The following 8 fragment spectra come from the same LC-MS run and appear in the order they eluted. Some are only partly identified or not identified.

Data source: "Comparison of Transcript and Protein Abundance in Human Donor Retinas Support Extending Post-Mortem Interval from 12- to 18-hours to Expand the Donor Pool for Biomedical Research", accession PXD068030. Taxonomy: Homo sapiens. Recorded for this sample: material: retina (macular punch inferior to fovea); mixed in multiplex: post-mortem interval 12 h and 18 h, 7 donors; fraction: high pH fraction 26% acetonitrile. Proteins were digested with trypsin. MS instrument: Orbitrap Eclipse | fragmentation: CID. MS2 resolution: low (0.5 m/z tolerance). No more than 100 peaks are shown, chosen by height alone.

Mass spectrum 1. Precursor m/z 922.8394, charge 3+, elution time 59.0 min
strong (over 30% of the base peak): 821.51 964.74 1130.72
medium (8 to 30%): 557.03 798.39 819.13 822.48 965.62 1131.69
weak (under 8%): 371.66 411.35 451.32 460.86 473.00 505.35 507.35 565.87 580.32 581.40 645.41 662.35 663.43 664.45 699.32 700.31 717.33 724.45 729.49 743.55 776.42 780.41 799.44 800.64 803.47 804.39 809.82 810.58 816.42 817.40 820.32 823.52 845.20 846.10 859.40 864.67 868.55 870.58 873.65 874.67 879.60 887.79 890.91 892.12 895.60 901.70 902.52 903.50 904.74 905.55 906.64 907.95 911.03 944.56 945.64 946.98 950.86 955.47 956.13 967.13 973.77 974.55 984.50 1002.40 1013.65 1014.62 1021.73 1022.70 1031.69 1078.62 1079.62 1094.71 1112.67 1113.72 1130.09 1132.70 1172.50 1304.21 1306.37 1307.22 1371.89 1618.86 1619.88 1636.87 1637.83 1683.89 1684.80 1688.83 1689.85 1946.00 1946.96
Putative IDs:
  (tmtpro)-TVGTPIASVPGSTN(deam)TGTVPGSEK(tmtpro) 90%
Fragment annotation: 411.35 y5++; 451.32 y1+; 557.03 b9-H2O++; 580.32 y2+; 663.43 b4+; 664.45 b4+ 13C; 724.45 y4+; 803.47 y5-H2O+; 804.39 y5-H2O+ 13C; 819.13 y14++; 821.51 y5+; 822.48 y5+ 13C; 845.20 b15++; 864.67 b16-H2O++; 944.56 b7+; 945.64 b7+ 13C; 964.74 b18-H2O++; 973.77 b18++; 1031.69 b8+; 1078.62 y8+; 1079.62 y8+ 13C; 1112.67 b9-H2O+; 1113.72 b9-H2O+ 13C; 1130.72 b9+; 1618.86 y14-H2O+; 1619.88 y14-H2O+ 13C; 1636.87 y14+; 1637.83 y14+ 13C; 1946.00 b18+; 1946.96 b18+ 13C

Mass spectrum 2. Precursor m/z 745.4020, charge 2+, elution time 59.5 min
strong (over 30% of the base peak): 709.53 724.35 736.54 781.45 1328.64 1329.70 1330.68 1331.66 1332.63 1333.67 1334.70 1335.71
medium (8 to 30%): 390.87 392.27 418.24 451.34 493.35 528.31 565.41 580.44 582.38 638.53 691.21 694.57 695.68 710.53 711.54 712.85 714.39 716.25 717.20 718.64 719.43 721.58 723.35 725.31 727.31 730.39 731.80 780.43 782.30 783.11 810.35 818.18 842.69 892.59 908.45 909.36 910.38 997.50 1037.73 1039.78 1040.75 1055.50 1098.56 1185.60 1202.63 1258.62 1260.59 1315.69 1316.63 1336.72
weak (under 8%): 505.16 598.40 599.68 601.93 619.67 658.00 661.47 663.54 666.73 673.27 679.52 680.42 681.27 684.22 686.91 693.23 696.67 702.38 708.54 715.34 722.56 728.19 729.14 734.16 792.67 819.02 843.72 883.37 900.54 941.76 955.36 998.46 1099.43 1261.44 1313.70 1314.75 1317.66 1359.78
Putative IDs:
  (tmtpro)-STSEAQFFLR 99%
Fragment annotation: 392.27 b1+; 418.24 y3-NH3+; 493.35 b2+; 580.44 b3+; 582.38 y4+; 681.27 a4+; 709.53 b4+; 736.54 prec-H2O++; 780.43 b5+; 781.45 y6+; 782.30 y6+ 13C; 908.45 b6+; 909.36 b6+ 13C; 910.38 y7+; 997.50 y8+; 998.46 y8+ 13C; 1055.50 b7+; 1098.56 y9+; 1099.43 y9+ 13C; 1185.60 b8-NH3+; 1202.63 b8+; 1315.69 b9+; 1316.63 b9+ 13C

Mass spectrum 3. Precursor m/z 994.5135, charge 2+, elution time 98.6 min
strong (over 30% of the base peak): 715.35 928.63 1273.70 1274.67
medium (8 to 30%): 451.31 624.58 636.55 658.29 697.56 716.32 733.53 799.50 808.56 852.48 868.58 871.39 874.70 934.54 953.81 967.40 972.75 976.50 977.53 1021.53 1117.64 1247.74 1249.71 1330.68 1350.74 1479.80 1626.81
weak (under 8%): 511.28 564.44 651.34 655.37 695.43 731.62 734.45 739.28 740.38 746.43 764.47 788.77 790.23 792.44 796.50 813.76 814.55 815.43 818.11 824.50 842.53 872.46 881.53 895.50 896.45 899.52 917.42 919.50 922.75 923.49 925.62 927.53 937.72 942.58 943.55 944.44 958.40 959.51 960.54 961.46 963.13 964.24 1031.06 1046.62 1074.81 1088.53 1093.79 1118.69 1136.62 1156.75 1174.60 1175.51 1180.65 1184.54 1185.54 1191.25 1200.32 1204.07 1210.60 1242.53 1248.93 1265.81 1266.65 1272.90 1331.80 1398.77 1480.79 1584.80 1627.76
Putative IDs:
  (tmtpro)-VWGVGNEAGVGPGLGEW 99%
Fragment annotation: 658.29 y6+; 715.35 y7+; 716.32 y7+ 13C; 746.43 b4+; 871.39 y9+; 872.46 y9+ 13C; 899.52 b6-H2O+; 917.42 b6+; 1046.62 b7+; 1117.64 b8+; 1118.69 b8+ 13C; 1174.60 b9+; 1185.54 y12+; 1242.53 y13+; 1273.70 b10+; 1274.67 b10+ 13C; 1330.68 b11+; 1331.80 b11+ 13C; 1584.80 y16+

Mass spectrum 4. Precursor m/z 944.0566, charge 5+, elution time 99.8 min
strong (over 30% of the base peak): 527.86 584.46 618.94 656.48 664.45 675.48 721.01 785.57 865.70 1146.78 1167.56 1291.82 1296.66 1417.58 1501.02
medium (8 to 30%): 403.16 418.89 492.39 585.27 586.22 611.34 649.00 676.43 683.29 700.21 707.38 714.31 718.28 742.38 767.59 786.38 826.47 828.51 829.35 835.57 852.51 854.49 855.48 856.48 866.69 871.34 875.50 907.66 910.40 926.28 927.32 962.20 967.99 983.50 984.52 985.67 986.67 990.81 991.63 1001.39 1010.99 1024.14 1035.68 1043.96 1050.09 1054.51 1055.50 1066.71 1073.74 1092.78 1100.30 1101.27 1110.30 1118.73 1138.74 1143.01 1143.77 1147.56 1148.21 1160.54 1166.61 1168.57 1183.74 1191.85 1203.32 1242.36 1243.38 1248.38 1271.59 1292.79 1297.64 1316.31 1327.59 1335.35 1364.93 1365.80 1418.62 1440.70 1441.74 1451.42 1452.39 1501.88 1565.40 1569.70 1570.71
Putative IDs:
  (tmtpro)-ADDTFEALC(cam)IEPFSSPPELPDVMK(tmtpro)PQDSGSSANEQAVQ selected as M+1 45%
  (tmtpro)-ADDTFEALC(cam)IEPFSSPPELPDVMK(tmtpro)PQDSGSSAN(deam)EQAVQ 15%
  (tmtpro)-ADDTFEALC(cam)IEPFSSPPELPDVMK(tmtpro)PQ(deam)DSGSSANEQAVQ 5%
  (tmtpro)-ADDTFEALC(cam)IEPFSSPPELPDVMK(tmtpro)PQDSGSSANEQAVQ(deam) 5%
Fragment annotation for the leading candidate: 527.86 b7++; 584.46 b8++; 664.45 b9++; 707.38 b4+; 721.01 b10++; 785.57 b11++; 829.35 y8-NH3+; 854.49 b5+; 983.50 b6+; 1054.51 b7+; 1055.50 b7+ 13C; 1146.78 y19++; 1167.56 b8+; 1168.57 b8+ 13C; 1203.32 y20++; 1316.31 y22++; 1327.59 b9+; 1364.93 y23++; 1417.58 y14+; 1418.62 y14+ 13C; 1440.70 b10+; 1441.74 b10+ 13C; 1569.70 b11+; 1570.71 b11+ 13C

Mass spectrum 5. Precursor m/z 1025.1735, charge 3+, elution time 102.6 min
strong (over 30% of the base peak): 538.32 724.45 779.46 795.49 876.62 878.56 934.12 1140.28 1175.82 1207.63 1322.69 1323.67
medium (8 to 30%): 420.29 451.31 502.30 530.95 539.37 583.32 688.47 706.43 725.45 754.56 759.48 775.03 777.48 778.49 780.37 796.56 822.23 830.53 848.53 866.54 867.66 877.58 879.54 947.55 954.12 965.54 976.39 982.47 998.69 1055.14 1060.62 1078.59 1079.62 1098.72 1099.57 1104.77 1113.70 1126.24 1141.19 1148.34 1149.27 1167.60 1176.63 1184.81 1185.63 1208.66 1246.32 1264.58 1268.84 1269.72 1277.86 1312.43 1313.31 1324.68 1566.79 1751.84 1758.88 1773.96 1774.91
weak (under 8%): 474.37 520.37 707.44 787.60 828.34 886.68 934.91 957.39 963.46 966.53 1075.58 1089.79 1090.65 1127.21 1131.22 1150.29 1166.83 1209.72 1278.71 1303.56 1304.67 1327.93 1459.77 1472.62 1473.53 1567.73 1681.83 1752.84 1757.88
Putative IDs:
  (tmtpro)-DYPVVSIEDPFDQD(-h2o)DWAAWSK(tmtpro) 65%
  (tmtpro)-DYPVVSIEDPFD(-h2o)QDDWAAWSK(tmtpro) 10%
  (tmtpro)-DYPVVSIEDPFDQDD(-h2o)WAAWSK(tmtpro) 10%
The fragments leave the site open.
Fragment annotation for the leading candidate: 420.29 b1+; 451.31 y1+; 520.37 y2-H2O+; 538.32 y2+; 539.37 y2+ 13C; 583.32 b2+; 706.43 y3-H2O+; 724.45 y3+; 725.45 y3+ 13C; 754.56 y10++; 775.03 b11-H2O++; 777.48 y4-H2O+; 779.46 b4+; 780.37 b4+ 13C; 795.49 y4+; 796.56 y4+ 13C; 848.53 y5-H2O+; 866.54 y5+; 876.62 y12++; 878.56 b5+; 879.54 b5+ 13C; 934.12 y13++; 947.55 b6-H2O+; 954.12 b14++; 965.54 b6+; 966.53 b6+ 13C; 998.69 y14++; 1055.14 y15++; 1060.62 b7-H2O+; 1078.59 b7+; 1079.62 b7+ 13C; 1098.72 y16++; 1104.77 b16++; 1131.22 b17-H2O++; 1140.28 b17++; 1148.34 y17++; 1167.60 y7+; 1175.82 b18++; 1207.63 b8+; 1208.66 b8+ 13C; 1246.32 y19++; 1264.58 y8+; 1268.84 b19++; 1312.43 b20++; 1322.69 b9+; 1323.67 b9+ 13C; 1327.93 y20++; 1566.79 b11+; 1567.73 b11+ 13C; 1681.83 b12+; 1751.84 y12+; 1752.84 y12+ 13C

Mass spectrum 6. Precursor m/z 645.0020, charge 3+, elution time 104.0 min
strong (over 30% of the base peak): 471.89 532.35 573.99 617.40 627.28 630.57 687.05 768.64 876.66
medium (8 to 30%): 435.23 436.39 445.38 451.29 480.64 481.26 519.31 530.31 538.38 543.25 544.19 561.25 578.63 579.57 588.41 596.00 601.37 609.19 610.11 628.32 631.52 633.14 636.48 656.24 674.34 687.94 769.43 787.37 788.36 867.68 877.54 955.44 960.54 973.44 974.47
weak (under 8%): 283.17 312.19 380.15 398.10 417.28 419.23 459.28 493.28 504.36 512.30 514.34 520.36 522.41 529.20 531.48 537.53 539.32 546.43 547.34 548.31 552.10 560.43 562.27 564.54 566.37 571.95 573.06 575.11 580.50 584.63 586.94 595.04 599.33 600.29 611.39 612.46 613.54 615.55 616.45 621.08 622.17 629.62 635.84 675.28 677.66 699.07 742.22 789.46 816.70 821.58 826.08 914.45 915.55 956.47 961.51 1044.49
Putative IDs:
  (tmtpro)-TIPGDTAWLLYDTY 90%
Fragment annotation: 283.17 y2+; 380.15 y3-H2O+; 398.10 y3+; 471.89 b7-H2O++; 480.64 b7++; 519.31 b2+; 520.36 b2+ 13C; 543.25 y4-H2O+; 561.25 y4+; 562.27 y4+ 13C; 573.99 b8++; 588.41 a3+; 630.57 b9++; 674.34 y5+; 675.28 y5+ 13C; 687.05 b10++; 768.64 b11++; 787.37 y6+; 867.68 b13-H2O++; 876.66 b13++; 955.44 y7-H2O+; 956.47 y7-H2O+ 13C; 960.54 b7+; 961.51 b7+ 13C; 973.44 y7+; 974.47 y7+ 13C; 1044.49 y8+

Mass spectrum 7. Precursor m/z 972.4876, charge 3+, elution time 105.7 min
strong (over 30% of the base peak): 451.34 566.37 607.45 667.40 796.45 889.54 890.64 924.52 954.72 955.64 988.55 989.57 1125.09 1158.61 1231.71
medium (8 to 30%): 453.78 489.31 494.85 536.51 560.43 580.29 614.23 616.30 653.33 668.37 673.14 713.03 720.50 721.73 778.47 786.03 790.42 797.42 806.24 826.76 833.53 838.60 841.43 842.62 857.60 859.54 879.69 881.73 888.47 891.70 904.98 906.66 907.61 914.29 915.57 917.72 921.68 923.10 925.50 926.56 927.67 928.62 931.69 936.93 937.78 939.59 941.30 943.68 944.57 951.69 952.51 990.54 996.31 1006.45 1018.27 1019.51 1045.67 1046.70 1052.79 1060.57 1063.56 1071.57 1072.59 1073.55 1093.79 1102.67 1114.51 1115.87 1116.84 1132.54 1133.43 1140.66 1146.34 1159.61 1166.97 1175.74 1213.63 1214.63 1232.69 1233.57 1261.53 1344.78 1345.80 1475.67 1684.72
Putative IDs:
  (tmtpro)-ALADDVVGSVLDC(triox)FSFQETDK(tmtpro) 85%
Fragment annotation: 451.34 y1+; 489.31 b2+; 560.43 b3+; 566.37 y2+; 607.45 b10-H2O++; 616.30 b10++; 653.33 y8++; 667.40 y3+; 668.37 y3+ 13C; 673.14 b11++; 778.47 y4-H2O+; 790.42 b5+; 796.45 y4+; 797.42 y4+ 13C; 879.69 b14++; 889.54 b6+; 890.64 b6+ 13C; 923.10 b15++; 924.52 y5+; 925.50 y5+ 13C; 988.55 b7+; 989.57 b7+ 13C; 1045.67 b8+; 1046.70 b8+ 13C; 1060.57 b17++; 1063.56 y16++; 1071.57 y6+; 1072.59 y6+ 13C; 1125.09 b18++; 1132.54 b9+; 1133.43 b9+ 13C; 1158.61 y7+; 1159.61 y7+ 13C; 1175.74 b19++; 1231.71 b10+; 1232.69 b10+ 13C; 1344.78 b11+; 1345.80 b11+ 13C; 1684.72 y11+

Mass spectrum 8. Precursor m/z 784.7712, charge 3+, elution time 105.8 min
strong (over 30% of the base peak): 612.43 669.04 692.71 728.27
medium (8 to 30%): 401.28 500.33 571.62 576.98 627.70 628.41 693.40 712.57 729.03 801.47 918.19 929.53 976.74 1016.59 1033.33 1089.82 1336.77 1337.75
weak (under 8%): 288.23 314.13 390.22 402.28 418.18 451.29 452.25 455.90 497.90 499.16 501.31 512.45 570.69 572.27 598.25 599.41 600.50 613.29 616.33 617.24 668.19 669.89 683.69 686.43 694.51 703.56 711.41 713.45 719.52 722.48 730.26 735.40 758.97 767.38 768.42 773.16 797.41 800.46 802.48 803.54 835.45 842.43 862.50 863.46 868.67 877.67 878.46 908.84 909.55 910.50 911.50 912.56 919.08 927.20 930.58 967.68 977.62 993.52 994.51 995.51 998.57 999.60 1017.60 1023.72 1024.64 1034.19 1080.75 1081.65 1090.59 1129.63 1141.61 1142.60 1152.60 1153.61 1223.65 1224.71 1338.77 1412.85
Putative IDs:
  (tmtpro)-FESEILEAISQN(deam)SVVIIR 90%
  (tmtpro)-FESEILEAISQ(deam)NSVVIIR 10%
The fragments leave the site open.
Fragment annotation for the leading candidate: 288.23 y2+; 401.28 y3+; 402.28 y3+ 13C; 500.33 y4+; 501.31 y4+ 13C; 576.98 b7++; 599.41 y5+; 600.50 y5+ 13C; 612.43 b8++; 669.04 b9++; 686.43 y6+; 712.57 b10++; 767.38 b11-H2O++; 801.47 y7+; 802.48 y7+ 13C; 910.50 b5+; 918.19 b14-H2O++; 929.53 y8+; 930.58 y8+ 13C; 976.74 b15++; 1016.59 y9+; 1017.60 y9+ 13C; 1033.33 b16++; 1089.82 b17++; 1129.63 y10+; 1152.60 b7+; 1153.61 b7+ 13C; 1223.65 b8+; 1224.71 b8+ 13C; 1336.77 b9+; 1337.75 b9+ 13C